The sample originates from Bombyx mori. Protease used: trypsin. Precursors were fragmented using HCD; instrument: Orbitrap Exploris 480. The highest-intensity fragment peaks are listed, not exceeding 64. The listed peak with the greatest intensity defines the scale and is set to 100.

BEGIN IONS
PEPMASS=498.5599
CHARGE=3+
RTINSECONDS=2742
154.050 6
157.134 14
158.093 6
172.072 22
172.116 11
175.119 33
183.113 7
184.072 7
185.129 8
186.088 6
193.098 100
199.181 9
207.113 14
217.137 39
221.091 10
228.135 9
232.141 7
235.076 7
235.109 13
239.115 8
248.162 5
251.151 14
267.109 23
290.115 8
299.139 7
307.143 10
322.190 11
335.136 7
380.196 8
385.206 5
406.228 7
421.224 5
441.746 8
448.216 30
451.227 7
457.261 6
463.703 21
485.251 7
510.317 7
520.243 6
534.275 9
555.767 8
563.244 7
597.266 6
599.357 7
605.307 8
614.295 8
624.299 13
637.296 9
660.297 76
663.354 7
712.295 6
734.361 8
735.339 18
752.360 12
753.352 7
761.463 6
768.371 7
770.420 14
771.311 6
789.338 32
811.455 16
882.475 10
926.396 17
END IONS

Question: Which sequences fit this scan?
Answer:
- GYYALHEPDGSER [0.99]

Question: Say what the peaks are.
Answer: 157.134 = int(AL-CO); 158.093 = y1-NH3; 175.119 = y1; 185.129 = int(AL); 193.098 = a2; 207.113 = int(YA-CO); 221.091 = b2; 235.109 = int(YA); 239.115 = int(HE-CO); 251.151 = int(LH); 267.109 = int(HE); 322.190 = int(ALH); 380.196 = int(LHE); 448.216 = y4; 463.703 = y8 2+; 485.251 = int(YALH); 520.243 = y9 2+; 555.767 = y10 2+; 563.244 = y5; 637.296 = y11 2+; 660.297 = y6; 789.338 = y7; 926.396 = y8

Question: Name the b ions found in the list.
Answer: b2.

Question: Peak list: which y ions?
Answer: y1, y4, y5, y6, y7, y8, y9, y10 and y11.

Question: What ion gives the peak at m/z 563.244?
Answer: Assignment for m/z 563.244: y5, i.e. the last 5 residues (DGSER), charge 1+.

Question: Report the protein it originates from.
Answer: Cuticle protein (A0A8R2M845), residues 83 to 95 (not unique: other genes encoding it, 5).